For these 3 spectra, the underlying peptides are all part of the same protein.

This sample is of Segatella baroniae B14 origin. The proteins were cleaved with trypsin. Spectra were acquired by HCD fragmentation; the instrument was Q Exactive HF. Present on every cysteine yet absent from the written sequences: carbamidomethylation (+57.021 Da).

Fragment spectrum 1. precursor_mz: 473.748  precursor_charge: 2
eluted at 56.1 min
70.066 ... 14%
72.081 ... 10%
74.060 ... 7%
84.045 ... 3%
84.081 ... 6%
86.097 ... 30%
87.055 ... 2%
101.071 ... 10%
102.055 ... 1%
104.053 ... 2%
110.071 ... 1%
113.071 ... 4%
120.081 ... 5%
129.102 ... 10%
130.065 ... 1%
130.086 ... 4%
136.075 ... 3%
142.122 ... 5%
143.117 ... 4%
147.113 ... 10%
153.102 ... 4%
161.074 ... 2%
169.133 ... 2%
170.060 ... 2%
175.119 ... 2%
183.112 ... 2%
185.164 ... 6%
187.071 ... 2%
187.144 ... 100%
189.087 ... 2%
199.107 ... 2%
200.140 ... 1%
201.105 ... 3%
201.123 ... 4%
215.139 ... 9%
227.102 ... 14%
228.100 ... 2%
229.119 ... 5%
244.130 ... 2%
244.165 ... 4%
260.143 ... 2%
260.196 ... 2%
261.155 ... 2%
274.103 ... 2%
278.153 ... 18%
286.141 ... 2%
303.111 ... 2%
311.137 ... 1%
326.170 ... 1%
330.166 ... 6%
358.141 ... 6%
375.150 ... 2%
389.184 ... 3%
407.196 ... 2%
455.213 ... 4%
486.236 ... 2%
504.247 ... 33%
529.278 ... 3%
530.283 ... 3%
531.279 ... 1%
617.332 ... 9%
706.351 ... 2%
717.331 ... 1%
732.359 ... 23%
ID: TIDLPEMK
Confidence: 99%
Fragment ions: {"a2": 187.144, "y4": 504.247, "imm. L/I": 86.097, "y6": 732.359, "y2": 278.153, "internal PE": 227.102, "imm. P": 70.066, "y1": 147.113, "y1-18": 129.102, "y5": 617.332, "b2": 215.139, "a1": 74.060, "imm. K-17": 84.081, "b3": 330.166, "internal PEM": 358.141, "internal ID": 229.119, "y1-17": 130.086, "internal ID-28": 201.123, "internal DLPE": 455.213, "imm. E-18": 84.045, "y3-18": 389.184, "internal PE-28": 199.107, "imm. M": 104.053, "y2-18": 260.143, "y3": 407.196, "y4-18": 486.236, "internal DLP": 326.170, "imm. E": 102.055}

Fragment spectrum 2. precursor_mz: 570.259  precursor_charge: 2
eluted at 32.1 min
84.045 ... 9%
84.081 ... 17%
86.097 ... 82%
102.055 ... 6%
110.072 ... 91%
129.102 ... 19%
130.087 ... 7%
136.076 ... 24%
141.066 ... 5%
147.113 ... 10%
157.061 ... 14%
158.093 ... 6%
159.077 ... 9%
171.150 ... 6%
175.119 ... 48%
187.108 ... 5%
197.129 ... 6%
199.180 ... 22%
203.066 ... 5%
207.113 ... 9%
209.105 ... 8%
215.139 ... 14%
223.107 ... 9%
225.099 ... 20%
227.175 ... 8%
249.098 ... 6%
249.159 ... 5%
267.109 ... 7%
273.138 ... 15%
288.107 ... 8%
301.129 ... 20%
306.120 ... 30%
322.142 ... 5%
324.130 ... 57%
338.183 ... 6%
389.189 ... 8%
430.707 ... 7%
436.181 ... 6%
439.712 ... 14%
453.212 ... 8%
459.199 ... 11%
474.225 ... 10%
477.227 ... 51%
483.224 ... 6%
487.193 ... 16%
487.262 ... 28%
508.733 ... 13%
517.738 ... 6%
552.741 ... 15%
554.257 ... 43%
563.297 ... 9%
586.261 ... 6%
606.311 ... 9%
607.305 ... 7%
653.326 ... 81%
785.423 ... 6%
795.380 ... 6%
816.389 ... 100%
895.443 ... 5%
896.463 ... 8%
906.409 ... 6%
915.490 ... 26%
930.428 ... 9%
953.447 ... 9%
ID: GEHYVTYDR
Confidence: 99%
Fragment ions: {"y6": 816.389, "imm. H": 110.072, "y5": 653.326, "b3": 324.130, "y7^2": 477.227, "y1": 175.119, "y4": 554.257, "b3-18": 306.120, "imm. Y": 136.076, "internal HY": 301.129, "b4": 487.193, "a4": 459.199, "y7": 953.447, "imm. E-18": 84.045, "a2": 159.077, "y3": 453.212, "internal EH": 267.109, "imm. E": 102.055, "y3-17": 436.181, "y1-17": 158.093, "b5": 586.261, "internal EH-18": 249.098}

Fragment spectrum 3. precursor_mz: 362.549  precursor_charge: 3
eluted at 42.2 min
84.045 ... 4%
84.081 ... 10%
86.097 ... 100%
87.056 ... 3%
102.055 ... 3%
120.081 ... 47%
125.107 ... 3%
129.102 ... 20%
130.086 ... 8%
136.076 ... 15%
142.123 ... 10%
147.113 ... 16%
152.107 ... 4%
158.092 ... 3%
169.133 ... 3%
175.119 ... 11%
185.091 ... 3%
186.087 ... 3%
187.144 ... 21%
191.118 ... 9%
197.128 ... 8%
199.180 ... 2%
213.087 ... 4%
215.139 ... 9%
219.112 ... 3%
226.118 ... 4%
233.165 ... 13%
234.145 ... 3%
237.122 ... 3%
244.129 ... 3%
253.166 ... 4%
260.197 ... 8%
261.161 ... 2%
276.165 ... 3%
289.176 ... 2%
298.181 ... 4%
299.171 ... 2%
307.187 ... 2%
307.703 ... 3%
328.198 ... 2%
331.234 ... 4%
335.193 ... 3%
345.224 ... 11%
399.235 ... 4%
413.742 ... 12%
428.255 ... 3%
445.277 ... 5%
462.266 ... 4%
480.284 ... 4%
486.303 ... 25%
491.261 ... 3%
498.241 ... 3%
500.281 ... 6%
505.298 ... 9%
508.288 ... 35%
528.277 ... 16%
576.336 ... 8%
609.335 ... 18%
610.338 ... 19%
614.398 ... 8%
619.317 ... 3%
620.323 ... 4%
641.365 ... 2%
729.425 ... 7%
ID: LREELNALK
Confidence: 99%
Fragment ions: {"imm. L/I": 86.097, "y1-18": 129.102, "y1": 147.113, "b4": 528.277, "imm. K-17": 84.081, "b3-18^2": 191.118, "y1-17": 130.086, "y2": 260.197, "a4": 500.281, "y4": 445.277, "b2-17": 253.166, "y3": 331.234, "imm. E-18": 84.045, "b3": 399.235, "y4-17": 428.255, "imm. N": 87.056, "imm. E": 102.055, "b5": 641.365, "internal LNA": 299.171}

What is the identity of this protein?
4-alpha-glucanotransferase (malQ, D8DXY6).

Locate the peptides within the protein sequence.
GEHYVTYDR (85-93), TIDLPEMK (210-217), LREELNALK (330-338).

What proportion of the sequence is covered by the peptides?
Out of 893 residues, 26; that is 3%.